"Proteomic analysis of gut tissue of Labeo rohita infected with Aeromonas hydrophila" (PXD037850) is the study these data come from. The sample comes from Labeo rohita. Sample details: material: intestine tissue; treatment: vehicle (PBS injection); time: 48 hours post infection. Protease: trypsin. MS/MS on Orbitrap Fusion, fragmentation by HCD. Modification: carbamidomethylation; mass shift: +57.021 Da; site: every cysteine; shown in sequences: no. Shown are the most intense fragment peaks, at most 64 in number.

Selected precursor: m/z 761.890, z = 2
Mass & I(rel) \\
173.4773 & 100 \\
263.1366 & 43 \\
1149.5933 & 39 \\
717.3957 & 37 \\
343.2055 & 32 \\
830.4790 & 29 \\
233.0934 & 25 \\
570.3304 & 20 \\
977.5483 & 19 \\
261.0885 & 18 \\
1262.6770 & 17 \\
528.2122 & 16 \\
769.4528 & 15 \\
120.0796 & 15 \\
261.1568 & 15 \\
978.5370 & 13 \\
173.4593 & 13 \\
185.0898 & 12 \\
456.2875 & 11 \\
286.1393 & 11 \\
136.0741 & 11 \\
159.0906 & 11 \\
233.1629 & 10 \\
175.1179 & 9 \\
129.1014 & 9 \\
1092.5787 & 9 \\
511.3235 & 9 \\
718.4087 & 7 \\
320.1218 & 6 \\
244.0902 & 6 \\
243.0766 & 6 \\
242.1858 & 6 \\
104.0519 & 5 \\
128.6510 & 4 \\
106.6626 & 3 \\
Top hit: EMLGDFLFNIPAR
Conf.: very strong, 99%
PTMs: none
Calculated mass: 1521.7650 Da
Share of listed intensity explained: 57%
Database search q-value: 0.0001
Protein match: Fatty acyl-hydrolase medium chain-like isoform X4 (ROHU_025185, A0A498MTB8)
Precursor neutral mass: 1521.765 Da
Order not shown by the fragments: E1-M2, P11-A12
Annotation: {"104.0519": "imm(M)", "120.0796": "imm(F)", "175.1179": "y1", "233.0934": "a2", "233.1629": "internal FL-CO", "243.0766": "b2-H2O", "261.0885": "b2", "261.1568": "internal FL", "286.1393": "internal LGD", "320.1218": "internal GDF", "343.2055": "y3", "456.2875": "y4", "528.2122": "b5-H2O", "570.3304": "y5", "717.3957": "y6", "830.4790": "y7", "977.5483": "y8", "1092.5787": "y9", "1149.5933": "y10", "1262.6770": "y11"}